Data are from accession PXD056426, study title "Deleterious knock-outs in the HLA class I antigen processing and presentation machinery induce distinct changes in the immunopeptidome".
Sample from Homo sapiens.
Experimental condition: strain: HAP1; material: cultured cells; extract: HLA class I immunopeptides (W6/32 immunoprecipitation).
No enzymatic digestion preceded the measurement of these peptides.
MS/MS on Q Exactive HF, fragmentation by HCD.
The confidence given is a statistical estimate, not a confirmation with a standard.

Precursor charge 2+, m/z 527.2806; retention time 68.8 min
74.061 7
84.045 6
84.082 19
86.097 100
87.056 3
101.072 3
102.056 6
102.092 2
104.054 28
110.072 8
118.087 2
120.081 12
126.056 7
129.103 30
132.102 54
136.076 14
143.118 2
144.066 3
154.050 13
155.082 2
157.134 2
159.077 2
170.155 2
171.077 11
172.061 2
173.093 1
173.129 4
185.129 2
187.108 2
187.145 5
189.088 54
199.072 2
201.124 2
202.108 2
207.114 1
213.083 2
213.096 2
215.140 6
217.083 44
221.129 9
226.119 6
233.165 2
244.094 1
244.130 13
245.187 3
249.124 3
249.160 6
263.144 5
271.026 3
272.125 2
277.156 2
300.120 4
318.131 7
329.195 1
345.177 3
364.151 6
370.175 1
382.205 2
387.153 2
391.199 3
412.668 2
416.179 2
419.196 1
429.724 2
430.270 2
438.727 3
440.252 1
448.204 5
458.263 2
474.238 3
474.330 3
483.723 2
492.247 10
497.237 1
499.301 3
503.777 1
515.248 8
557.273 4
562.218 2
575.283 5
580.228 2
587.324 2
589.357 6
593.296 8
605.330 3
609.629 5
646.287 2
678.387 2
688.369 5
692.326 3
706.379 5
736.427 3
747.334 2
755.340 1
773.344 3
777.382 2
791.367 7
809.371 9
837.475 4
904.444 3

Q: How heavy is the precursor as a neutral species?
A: The expression (m/z − 1.00728) × 2 evaluates to 1052.547 Da.

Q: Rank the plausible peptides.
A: SETFDKTIL
Match probability: 99%

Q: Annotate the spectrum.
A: 86.097 imm(L/I) | 132.102 y(1) | 189.088 a(2) | 217.083 b(2) | 84.082 imm(K-NH3) | 244.130 DK internal | 120.081 imm(F) | 492.247 TFDK internal | 221.129 TF-CO internal | 809.371 b(7) | 74.061 imm(T) | 318.131 b(3) | 791.367 b(7)-H2O | 364.151 TFD internal | 102.056 imm(E) | 589.357 y(5) | 84.045 imm(E-H2O) | 215.140 TI internal | 187.145 TI-CO internal | 300.120 b(3)-H2O | 837.475 y(7) | 245.187 y(2) | 391.199 FDK internal | 736.427 y(6) | 249.124 TF internal | 345.177 DKT internal | 474.330 y(4) | 904.444 b(8)-H2O | 580.228 b(5) | 458.263 DKTI internal | 199.072 b(2)-H2O | 562.218 b(5)-H2O

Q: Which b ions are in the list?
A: b2, b3, b5 and b7.

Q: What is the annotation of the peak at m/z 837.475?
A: m/z 837.475 corresponds to y(7), i.e. the last 7 residues (TFDKTIL), charge 1+.

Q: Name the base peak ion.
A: The peak at m/z 86.097 is the ion imm(L/I), which here means the immonium ion of leucine or isoleucine.

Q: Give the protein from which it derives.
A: Zinc finger CCHC domain-containing protein 2 (ZCCHC2, Q9C0B9), residues 407 to 415.